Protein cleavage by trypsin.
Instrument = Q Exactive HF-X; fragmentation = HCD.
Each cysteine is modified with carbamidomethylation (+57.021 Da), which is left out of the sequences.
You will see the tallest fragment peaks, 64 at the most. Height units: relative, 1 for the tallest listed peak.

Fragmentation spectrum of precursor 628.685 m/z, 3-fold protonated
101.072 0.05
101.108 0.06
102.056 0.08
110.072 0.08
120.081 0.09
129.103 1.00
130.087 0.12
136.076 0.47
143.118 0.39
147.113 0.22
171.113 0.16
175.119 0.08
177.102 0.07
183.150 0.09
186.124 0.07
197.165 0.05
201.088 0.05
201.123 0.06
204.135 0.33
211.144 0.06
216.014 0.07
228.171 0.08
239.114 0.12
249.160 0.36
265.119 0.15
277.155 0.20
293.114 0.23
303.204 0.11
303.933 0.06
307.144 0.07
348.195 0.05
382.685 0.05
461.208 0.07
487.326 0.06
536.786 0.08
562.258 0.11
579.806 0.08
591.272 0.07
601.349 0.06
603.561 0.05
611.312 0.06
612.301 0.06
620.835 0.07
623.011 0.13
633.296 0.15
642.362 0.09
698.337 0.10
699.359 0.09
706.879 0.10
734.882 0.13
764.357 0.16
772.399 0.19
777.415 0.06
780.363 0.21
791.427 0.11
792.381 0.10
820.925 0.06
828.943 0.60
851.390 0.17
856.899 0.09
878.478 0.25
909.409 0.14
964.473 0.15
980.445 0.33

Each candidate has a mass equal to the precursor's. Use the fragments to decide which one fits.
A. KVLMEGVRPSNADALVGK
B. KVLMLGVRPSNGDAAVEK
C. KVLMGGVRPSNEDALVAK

Option A. Match counts for b and y ions: 13 for A, 6 for B and 6 for C.

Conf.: 99%
Peak annotations: {"101.11": "a1", "102.06": "imm. E", "129.10": "y1-H2O", "130.09": "y1-NH3", "147.11": "y1", "186.12": "y2-H2O", "204.14": "y2", "211.14": "b2-NH3", "228.17": "b2", "303.20": "y3", "487.33": "y5", "623.01": "precursor-NH3³⁺", "642.36": "y13²⁺", "699.36": "b13²⁺", "706.88": "y14²⁺", "734.88": "b14²⁺", "772.40": "y15²⁺", "791.43": "b15²⁺", "828.94": "y16²⁺", "878.48": "y17²⁺"}